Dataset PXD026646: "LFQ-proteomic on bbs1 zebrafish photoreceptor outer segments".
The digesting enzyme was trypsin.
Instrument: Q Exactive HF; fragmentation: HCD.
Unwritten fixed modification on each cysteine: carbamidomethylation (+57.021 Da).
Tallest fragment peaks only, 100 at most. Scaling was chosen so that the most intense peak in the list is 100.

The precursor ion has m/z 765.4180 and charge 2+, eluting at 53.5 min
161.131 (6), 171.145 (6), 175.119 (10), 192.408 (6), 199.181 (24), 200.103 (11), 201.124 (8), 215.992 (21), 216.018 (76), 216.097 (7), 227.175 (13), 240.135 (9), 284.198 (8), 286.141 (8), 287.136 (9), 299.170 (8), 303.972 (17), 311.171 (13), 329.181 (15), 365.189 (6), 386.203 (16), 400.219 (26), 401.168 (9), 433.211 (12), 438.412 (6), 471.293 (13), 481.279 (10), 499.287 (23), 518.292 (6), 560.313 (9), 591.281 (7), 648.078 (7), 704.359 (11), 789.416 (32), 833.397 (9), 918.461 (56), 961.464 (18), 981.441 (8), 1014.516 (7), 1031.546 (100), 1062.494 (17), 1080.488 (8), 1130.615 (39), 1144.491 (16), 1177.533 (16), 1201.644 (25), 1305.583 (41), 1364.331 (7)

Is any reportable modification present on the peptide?
No reportable modification.

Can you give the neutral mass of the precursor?
The neutral mass is 1528.821 Da, from (m/z − 1.00728) × 2.

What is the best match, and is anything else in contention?
  LSQAVIETQANSLR (confidence 0.99)

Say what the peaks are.
175.119 → y1
560.313 → y5
789.416 → y7
918.461 → y8
1031.546 → y9
1130.615 → y10
1201.644 → y11
201.124 → b2
329.181 → b3
400.219 → b4
499.287 → b5
386.203 → y7-H2O(2+)
1014.516 → y9-NH3
311.171 → b3-H2O
481.279 → b5-H2O
471.293 → a5
200.103 → internal-QA
216.097 → internal-SQ
287.136 → internal-SQA
299.170 → internal-QAV
Probably co-isolated: ILGADTGAELEETGR (2+), giving b2 227.175, b3 284.198, y6 704.359, y7 833.397, y11 1177.533, y13 1305.583